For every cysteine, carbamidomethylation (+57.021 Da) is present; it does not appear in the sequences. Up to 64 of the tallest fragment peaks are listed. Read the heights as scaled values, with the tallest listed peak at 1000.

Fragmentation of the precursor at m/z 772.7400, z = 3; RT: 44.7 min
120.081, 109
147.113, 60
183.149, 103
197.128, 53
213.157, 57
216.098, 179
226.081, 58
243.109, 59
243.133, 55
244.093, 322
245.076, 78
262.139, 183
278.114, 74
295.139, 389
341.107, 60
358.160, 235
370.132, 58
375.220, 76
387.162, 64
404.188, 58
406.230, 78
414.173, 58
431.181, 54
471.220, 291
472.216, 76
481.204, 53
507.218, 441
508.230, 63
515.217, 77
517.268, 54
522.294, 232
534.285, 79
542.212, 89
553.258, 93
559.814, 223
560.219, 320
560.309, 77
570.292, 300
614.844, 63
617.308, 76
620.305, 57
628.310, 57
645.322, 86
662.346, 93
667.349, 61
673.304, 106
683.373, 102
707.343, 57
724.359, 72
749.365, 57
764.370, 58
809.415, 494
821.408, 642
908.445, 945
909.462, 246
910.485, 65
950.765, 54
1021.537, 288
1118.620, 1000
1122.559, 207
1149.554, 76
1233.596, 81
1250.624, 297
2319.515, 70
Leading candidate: NENLVITGNNQPIVFQQGTTK picked at isotope +1
Confidence: very likely, 90%
PTMs: none
Elemental formula: C100H163N29O34
Monoisotopic mass: 2314.1917 Da
Explained intensity: 37%
Bonds covered: 10 of 20
Protein: Beta-sarcoglycan (SGCB, Q16585)
Taxon: Homo sapiens
Residues whose order the peaks leave open: N1-E2, N3-L4, T7-Q11, P12-V14, G18-T20
Peak annotations:
120.081, 109 immonium F
147.113, 60 y1
183.149, 103 n/a
197.128, 53 n/a
213.157, 57 n/a
216.098, 179 a2
226.081, 58 b2-H2O
243.109, 59 n/a
243.133, 55 n/a
244.093, 322 b2
245.076, 78 n/a
262.139, 183 n/a
278.114, 74 n/a
295.139, 389 n/a
341.107, 60 b3-NH3
358.160, 235 n/a
370.132, 58 n/a
375.220, 76 n/a
387.162, 64 internal-TGNN
404.188, 58 n/a
406.230, 78 y4
414.173, 58 internal-GNNQ
431.181, 54 n/a
471.220, 291 b4
472.216, 76 n/a
481.204, 53 n/a
507.218, 441 n/a
508.230, 63 n/a
515.217, 77 n/a
517.268, 54 n/a
522.294, 232 n/a
534.285, 79 y5
542.212, 89 n/a
553.258, 93 b5-NH3
559.814, 223 y10++
560.219, 320 n/a
560.309, 77 n/a
570.292, 300 b5
614.844, 63 y11-H2O++
617.308, 76 n/a
620.305, 57 n/a
628.310, 57 n/a
645.322, 86 y6-NH3
662.346, 93 y6
667.349, 61 n/a
673.304, 106 n/a
683.373, 102 b6
707.343, 57 n/a
724.359, 72 n/a
749.365, 57 n/a
764.370, 58 n/a
809.415, 494 y7
821.408, 642 n/a
908.445, 945 n/a
909.462, 246 n/a
910.485, 65 n/a
950.765, 54 n/a
1021.537, 288 n/a
1118.620, 1000 y10
1122.559, 207 n/a
1149.554, 76 n/a
1233.596, 81 n/a
1250.624, 297 n/a
2319.515, 70 n/a

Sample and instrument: The biological material was derived from Homo sapiens. Proteolysis: trypsin. These are HCD spectra.